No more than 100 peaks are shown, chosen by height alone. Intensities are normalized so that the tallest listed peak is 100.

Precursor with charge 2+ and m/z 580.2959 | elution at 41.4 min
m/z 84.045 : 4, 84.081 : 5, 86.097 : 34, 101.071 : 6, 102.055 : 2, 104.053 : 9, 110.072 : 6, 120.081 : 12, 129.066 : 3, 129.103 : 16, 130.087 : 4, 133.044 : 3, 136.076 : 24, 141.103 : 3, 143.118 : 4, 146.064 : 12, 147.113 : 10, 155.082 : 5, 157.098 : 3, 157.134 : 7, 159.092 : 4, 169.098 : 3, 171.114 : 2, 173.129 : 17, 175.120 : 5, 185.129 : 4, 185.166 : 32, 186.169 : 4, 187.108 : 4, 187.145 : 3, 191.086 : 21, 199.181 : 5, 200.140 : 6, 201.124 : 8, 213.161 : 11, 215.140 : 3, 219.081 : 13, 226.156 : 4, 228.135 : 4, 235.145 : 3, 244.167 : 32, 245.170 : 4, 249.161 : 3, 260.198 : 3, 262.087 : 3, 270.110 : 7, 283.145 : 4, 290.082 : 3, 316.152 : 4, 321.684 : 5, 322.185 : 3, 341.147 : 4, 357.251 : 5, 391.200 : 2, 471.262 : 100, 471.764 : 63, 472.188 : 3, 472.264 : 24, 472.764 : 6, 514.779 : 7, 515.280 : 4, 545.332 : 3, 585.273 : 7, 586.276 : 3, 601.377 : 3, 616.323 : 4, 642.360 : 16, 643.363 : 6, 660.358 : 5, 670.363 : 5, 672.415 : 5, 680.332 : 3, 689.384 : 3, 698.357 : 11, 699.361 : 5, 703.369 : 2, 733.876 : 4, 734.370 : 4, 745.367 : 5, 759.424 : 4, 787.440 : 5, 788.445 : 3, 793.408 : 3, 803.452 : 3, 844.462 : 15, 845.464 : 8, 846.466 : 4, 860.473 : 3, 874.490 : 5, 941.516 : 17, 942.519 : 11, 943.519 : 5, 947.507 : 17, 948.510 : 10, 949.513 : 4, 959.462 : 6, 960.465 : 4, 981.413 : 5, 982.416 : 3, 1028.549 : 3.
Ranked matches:
1. MSPGDAMLLPK 0.99
Modifications: none
Explained intensity: 56%
Bonds covered: 9 of 10
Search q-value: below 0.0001
Neutral mass: 1158.577 Da
Ions assigned: 147.113 y(1), 244.167 y(2), 357.251 y(3), 601.377 y(5), 672.415 y(6), 787.440 y(7), 844.462 y(8), 941.516 y(9), 471.262 y(9)^2, 1028.549 y(10), 514.779 y(10)^2, 219.081 b(2), 129.103 y(1)-H2O, 130.087 y(1)-NH3, 226.156 y(2)-H2O, 191.086 a(2), 155.082 internal PG, 270.110 internal PGD, 341.147 internal PGDA, 472.188 internal PGDAM, 585.273 internal PGDAML, 84.081 K-NH3 immonium, 86.097 L/I immonium, 104.053 M immonium, 245.170 y(2) M+1, 471.764 y(9)^2 M+1, 472.264 y(9)^2 M+2, 472.764 y(9)^2 M+3, 515.280 y(10)^2 M+1, 586.276 internal PGDAML M+1, 788.445 y(7) M+1, 845.464 y(8) M+1, 846.466 y(8) M+2, 942.519 y(9) M+1, 943.519 y(9) M+2

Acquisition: Proteomic stable isotope probing was used to identify active members of mouse cecal microbiota that assimilate carbon from glucose. Cecal microbiota were incubated anaerobically in deoxygenated M9 medium with 100% U-13C glucose, and proteins were analysed by metaproteomics to measure 13C incorporation. Proteins extracted from anaerobic cultures, FASP trypsin digestion (30 kDa filters), desalted; 1 µg peptides on XSelect CSH C18 nanoLC, 90 min gradient, Orbitrap Fusion DDA, HCD MS2 at 30,000 resolution, 5 m/z isolation window. The sample: organism: mouse cecal microbiota; treatment: 100% U-13C glucose labelling; medium: deoxygenated M9 medium with 0.3 g/L sodium thioglycolate; setting: anaerobic incubation. Enzyme: trypsin. Setup: Orbitrap Fusion Lumos, HCD.